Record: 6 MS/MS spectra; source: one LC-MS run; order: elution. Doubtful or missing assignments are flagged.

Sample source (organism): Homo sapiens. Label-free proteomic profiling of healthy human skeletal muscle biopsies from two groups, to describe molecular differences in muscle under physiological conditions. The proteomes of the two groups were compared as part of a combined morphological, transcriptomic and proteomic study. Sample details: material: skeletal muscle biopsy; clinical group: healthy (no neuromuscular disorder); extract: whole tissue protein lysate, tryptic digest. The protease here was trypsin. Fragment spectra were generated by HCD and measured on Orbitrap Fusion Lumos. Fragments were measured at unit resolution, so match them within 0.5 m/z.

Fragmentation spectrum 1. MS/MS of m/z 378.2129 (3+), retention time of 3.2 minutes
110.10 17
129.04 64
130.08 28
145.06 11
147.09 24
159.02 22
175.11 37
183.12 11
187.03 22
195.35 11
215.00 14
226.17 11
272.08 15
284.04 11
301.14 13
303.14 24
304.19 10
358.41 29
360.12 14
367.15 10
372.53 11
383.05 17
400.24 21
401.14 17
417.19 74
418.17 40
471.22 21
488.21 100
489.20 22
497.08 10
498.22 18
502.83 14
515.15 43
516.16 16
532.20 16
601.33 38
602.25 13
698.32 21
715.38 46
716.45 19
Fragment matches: 175.11: y(1); 303.14: y(2); 417.19: y(3); 488.21: y(4); 601.33: y(5); 715.38: y(6); 358.41: y(6)²⁺; 502.83: y(9)²⁺; 532.20: b(5); 215.00: b(2)-NH3; 400.24: b(4)-H2O or y(3)-NH3; 698.32: b(7)-H2O or y(6)-NH3; 489.20: y(4) isotope; 602.25: y(5) isotope; 716.45: y(6) isotope
Assignment: KCSVNLANKR
Match probability: 0.99
Modified residues: none; Calculated mass: 1131.6183 Da; Backbone bonds with an ion: 7 of 9; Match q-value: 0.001; Observed mass: 1131.617 Da

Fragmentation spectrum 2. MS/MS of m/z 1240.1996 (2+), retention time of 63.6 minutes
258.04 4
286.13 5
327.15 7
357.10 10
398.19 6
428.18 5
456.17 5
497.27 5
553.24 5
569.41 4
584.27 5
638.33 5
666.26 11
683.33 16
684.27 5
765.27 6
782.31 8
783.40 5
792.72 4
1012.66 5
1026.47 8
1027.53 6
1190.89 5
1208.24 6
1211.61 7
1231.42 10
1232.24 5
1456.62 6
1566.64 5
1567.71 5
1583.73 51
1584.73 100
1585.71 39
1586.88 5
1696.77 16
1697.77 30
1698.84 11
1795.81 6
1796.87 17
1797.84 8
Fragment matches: 1026.47: y(8); 1211.61: y(10); 1583.73: y(13); 1696.77: y(14); 1795.81: y(15); 286.13: b(3); 357.10: b(4); 456.17: b(5); 683.33: b(7); 782.31: b(8); 553.24: b(6)-NH3; 666.26: b(7)-NH3; 765.27: b(8)-NH3; 258.04: a(3); 428.18: a(5); 1231.42: parent-NH3²⁺; 684.27: b(7) isotope; 783.40: b(8) isotope; 1027.53: y(8) isotope
Assignment: VGEAVNLVIPFQGKPRPELTWK at M+1
Match probability: 0.80
Alternatives: VGEAVNLVIPFQ(+0.98)GKPRPELTWK (confidence 0.10)
The extra dalton could be deamidation or an isotope peak.
Observed mass: 2478.385 Da (M+1 peak)

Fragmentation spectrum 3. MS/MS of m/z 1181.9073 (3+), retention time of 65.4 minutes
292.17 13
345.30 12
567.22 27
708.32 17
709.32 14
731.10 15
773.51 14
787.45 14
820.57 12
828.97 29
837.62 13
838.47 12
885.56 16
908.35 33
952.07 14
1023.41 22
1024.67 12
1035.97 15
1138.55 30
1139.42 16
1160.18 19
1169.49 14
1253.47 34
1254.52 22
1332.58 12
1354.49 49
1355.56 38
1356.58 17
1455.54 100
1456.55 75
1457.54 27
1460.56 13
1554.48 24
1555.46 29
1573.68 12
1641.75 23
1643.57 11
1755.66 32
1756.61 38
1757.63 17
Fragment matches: 345.30: y(3); 708.32: y(6); 908.35: y(8); 1023.41: y(9); 1138.55: y(10); 1253.47: y(11); 1354.49: y(12); 1455.54: y(13); 1554.48: y(14); 1641.75: y(15); 1756.61: y(16); 292.17: b(2); 1169.49: b(10); 1332.58: b(11); 1460.56: b(12); 1573.68: b(13); 787.45: b(13)²⁺; 952.07: b(16)²⁺; 828.97: b(14)-H2O²⁺; 885.56: b(15)-H2O²⁺; 1035.97: b(18)-H2O²⁺; 731.10: b(12)²⁺ or b(19)³⁺; 1139.42: y(10) isotope; 1254.52: y(11) isotope; 1355.56: y(12) isotope; 1456.55: y(13) isotope; 1757.63: y(16) isotope
Assignment: KYTFESDKGLYQLTIN(+0.98)SVTTDDDAEYTVVAR
Match probability: 0.60
Alternatives: KYTFESDKGLYQLTINSVTTDDDAEYTVVAR at M+1 (confidence 0.25); KYTFESDKGLYQ(+0.98)LTINSVTTDDDAEYTVVAR (confidence 0.10)
Observed mass: 3542.700 Da

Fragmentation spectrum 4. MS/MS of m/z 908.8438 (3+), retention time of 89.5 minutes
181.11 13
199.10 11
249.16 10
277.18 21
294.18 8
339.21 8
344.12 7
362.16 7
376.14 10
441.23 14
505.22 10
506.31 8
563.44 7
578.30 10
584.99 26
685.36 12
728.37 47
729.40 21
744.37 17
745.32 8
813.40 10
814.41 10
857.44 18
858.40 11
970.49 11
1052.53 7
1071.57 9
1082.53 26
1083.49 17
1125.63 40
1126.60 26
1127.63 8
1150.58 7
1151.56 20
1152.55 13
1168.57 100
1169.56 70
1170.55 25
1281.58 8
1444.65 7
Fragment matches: 728.37: y(6); 857.44: y(7); 970.49: y(8); 1071.57: y(9); 1168.57: y(10); 1281.58: y(11); 1444.65: y(12); 277.18: b(2); 376.14: b(3); 505.22: b(4); 744.37: b(7); 1082.53: b(11); 1150.58: y(10)-H2O; 1151.56: y(10)-NH3; 249.16: a(2); 584.99: y(10)²⁺ or y(16)-H2O³⁺; 729.40: y(6) isotope; 745.32: b(7) isotope; 858.40: y(7) isotope; 1083.49: b(11) isotope; 1152.55: y(10)-NH3 isotope; 1169.56: y(10) isotope
Assignment: LYVEPAAPLGAPTYIPTLEPVSR(+0.98)IR
Match probability: 0.80
Alternatives: LYVEPAAPLGAPTYIPTLEPVSRIR(+0.98) (confidence 0.05)
Positional isomers that this scan does not fully resolve.
Observed mass: 2723.510 Da

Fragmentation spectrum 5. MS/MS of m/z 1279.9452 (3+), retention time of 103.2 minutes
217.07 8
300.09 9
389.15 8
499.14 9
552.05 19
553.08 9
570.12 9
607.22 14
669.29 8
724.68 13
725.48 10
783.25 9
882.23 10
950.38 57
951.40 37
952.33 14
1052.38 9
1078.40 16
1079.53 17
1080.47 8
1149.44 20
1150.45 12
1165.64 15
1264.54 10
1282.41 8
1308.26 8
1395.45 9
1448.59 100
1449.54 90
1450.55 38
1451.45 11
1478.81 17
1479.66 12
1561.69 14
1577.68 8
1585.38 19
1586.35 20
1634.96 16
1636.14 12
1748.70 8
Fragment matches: 607.22: y(5); 950.38: y(8); 1078.40: y(9); 1149.44: y(10); 1448.59: y(13); 724.68: y(13)²⁺; 1561.69: y(14); 1478.81: y(28)²⁺; 1585.38: y(30)²⁺; 1634.96: y(31)²⁺; 570.12: b(5); 669.29: b(6); 783.25: b(7); 882.23: b(8); 552.05: b(5)-H2O; 217.07: b(2) or y(3)²⁺; 553.08: b(5)-H2O isotope; 951.40: y(8) isotope; 1150.45: y(10) isotope; 1449.54: y(13) isotope
Assignment: DTCSYVNVEDVSGAISHLSLGEIPAMAQPFVSSEER
Match probability: 0.90
Modified residues: none; Calculated mass: 3836.7873 Da; Backbone bonds with an ion: 10 of 35; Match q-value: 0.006; Observed mass: 3836.814 Da

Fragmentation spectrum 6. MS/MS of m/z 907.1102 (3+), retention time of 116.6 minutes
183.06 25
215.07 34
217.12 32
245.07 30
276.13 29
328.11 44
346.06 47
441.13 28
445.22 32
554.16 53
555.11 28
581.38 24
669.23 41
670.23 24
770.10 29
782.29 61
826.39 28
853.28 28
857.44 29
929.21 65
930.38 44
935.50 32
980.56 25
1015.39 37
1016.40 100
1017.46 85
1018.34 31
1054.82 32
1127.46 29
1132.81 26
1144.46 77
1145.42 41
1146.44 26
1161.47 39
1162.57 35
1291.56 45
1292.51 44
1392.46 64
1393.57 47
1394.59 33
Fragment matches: 276.13: y(2); 554.16: y(4); 669.23: y(5); 782.29: y(6); 929.21: y(7); 1016.40: y(8); 1144.46: y(9); 1291.56: y(10); 1392.46: y(11); 245.07: b(2); 346.06: b(3); 1127.46: b(11); 328.11: b(3)-H2O; 441.13: b(4)-H2O; 217.12: a(2); 857.44: a(8); 930.38: y(7) isotope; 1145.42: y(9) isotope; 1292.51: y(10) isotope; 1393.57: y(11) isotope
Assignment: IMTLVDPN(+0.98)GQGTVTFQSFIDFMTR
Match probability: 0.45
Alternatives: IMTLVDPNGQGTVTFQSFIDFMTR at M+1 (confidence 0.20); IMTLVDPNGQGTVTFQ(+0.98)SFIDFMTR (confidence 0.20); IMTLVDPNGQ(+0.98)GTVTFQSFIDFMTR (confidence 0.05)
Observed mass: 2718.309 Da